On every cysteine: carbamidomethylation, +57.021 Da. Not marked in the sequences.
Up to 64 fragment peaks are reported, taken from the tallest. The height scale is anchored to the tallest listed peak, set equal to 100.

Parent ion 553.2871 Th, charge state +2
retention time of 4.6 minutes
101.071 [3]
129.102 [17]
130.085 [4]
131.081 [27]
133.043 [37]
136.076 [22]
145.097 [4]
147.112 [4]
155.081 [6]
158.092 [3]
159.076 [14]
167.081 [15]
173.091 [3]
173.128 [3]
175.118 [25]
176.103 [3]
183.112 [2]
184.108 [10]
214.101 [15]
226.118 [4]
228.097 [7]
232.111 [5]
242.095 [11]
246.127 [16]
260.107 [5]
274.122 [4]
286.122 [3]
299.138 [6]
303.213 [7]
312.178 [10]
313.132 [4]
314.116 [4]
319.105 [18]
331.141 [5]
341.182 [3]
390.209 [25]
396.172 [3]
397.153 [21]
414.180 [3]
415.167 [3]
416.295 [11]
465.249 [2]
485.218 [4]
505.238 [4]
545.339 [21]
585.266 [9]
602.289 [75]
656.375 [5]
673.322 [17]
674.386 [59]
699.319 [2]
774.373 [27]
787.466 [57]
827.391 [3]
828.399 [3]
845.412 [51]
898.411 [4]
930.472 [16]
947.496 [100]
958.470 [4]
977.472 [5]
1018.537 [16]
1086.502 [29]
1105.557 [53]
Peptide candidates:
* SACLREIEK, probability 0.65
* SACLERIEK, probability 0.30
Fragment ions for the first candidate:
y1+ +K: 147.11
y5+: 674.39
y6+ +L: 787.47
y7+ +C: 947.50
y8+ +A: 1018.54
b2+ +SA: 159.08
b3+ +C: 319.11
y1-H2O+: 129.10
y1-NH3+: 130.09
y5-H2O+: 656.38
y7-NH3+: 930.47
y7-H2O++: 465.25
b4-H2O+: 414.18
b6-H2O+: 699.32
a2+: 131.08
immonium C(cam): 133.04

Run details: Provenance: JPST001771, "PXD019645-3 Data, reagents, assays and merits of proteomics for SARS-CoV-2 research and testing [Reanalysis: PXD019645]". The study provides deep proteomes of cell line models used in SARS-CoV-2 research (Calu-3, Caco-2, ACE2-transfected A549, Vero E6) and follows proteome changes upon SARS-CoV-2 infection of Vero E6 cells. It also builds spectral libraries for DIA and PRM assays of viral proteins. Conditions of this sample: material: cells. The peptides result from digestion with trypsin. Mass spectrometer used: Orbitrap Fusion Lumos.